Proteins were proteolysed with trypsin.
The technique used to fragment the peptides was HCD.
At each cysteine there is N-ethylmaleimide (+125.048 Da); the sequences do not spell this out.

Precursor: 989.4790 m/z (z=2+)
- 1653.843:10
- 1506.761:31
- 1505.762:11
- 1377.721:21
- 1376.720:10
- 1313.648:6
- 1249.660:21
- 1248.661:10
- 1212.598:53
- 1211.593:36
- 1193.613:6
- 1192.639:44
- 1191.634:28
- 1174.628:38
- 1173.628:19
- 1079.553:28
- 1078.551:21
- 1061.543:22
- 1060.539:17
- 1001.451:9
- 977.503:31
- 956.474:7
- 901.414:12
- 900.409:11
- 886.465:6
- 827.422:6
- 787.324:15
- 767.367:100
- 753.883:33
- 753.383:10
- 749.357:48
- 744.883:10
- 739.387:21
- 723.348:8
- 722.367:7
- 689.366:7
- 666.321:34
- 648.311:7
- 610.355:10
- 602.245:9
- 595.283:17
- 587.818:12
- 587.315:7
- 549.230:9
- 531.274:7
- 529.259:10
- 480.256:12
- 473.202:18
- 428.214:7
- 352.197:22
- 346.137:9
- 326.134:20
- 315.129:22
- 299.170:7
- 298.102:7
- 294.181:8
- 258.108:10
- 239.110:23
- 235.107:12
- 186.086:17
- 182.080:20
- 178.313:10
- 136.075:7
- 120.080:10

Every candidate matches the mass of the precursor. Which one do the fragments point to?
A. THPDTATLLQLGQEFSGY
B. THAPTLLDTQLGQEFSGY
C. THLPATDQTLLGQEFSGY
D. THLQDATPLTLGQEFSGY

D: THLQDATPLTLGQEFSGY.

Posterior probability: 99%
Annotated peaks: Imm-F (120.08); Imm-Y (136.08); y(1)+ (182.08); int. GQ (186.09); int. FS (235.11); int. QE (258.11); int. LGQ (299.17); int. QDA (315.13); y(3)+ (326.13); b(3)+ (352.20); int. LQDA (428.21); y(4)+ (473.20); b(4)+ (480.26); b(11)-H2O++ (587.32); b(5)+ (595.28); y(5)+ (602.25); int. PLTLGQ (610.36); b(6)-H2O+ (648.31); b(6)+ (666.32); b(7)-H2O+ (749.36); b(14)++ (753.38); b(7)+ (767.37); y(7)+ (787.32); y(8)+ (900.41); y(8)+ isotope (901.41); b(9)+ (977.50); y(9)+ (1001.45); b(10)-H2O+ (1060.54); b(10)+ (1078.55); b(10)+ isotope (1079.55); b(11)-H2O+ (1173.63); b(11)+ (1191.63); y(11)+ (1211.59); y(11)+ isotope (1212.60); b(12)+ (1248.66); b(13)+ (1376.72); b(14)+ (1505.76)